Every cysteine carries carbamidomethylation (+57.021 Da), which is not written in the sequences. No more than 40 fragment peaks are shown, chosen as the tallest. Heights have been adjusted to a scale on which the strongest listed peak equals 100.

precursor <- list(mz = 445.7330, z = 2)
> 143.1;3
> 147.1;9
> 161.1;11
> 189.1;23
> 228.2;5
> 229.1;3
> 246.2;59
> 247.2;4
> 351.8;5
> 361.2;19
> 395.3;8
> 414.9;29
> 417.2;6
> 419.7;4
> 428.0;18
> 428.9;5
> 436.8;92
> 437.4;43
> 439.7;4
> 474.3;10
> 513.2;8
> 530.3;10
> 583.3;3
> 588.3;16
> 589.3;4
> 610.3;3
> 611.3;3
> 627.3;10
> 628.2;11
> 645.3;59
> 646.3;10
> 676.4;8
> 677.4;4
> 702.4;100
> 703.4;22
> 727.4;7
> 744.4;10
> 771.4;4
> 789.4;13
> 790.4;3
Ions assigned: 147.1 y1 +K; 246.2 y2 +V; 361.2 y3 +D; 474.3 y4 +I; 588.3 y5 +N; 702.4 y6 +N; 351.8 y6^2; 789.4 y7 +S; 395.3 y7^2; 189.1 b2 +TS; 417.2 b4 +NN; 530.3 b5 +I; 645.3 b6 +D; 744.4 b7 +V; 228.2 y2-H2O; 771.4 y7-H2O; 513.2 b5-NH3; 627.3 b6-H2O; 628.2 b6-NH3; 727.4 b7-NH3; 161.1 a2; 436.8 p-H2O^2; 589.3 y5 13C; 646.3 b6 13C; 703.4 y6 13C; 790.4 y7 13C
Proposed peptides:
  TSNNIDVK, confident
PTMs: none
Molecular formula: C36H63N11O15
Calculated mass: 889.4505 Da
Matched intensity: 80%
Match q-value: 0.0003
From protein: Apolipoprotein D (APOD, P05090)
Species: Homo sapiens
Observed mass: 889.451 Da
Residues whose order the peaks leave open: none

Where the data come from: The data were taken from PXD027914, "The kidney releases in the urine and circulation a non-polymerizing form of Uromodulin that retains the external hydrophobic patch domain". Sampled organism(s): Homo sapiens. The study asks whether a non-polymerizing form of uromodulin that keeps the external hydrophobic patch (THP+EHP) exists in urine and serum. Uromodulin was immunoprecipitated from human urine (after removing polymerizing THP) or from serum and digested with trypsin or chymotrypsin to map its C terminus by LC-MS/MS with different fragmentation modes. The proteins underwent chymotrypsin digestion. Ion dissociation was performed by CID. Fragments were measured at unit resolution, so match them within 0.5 m/z.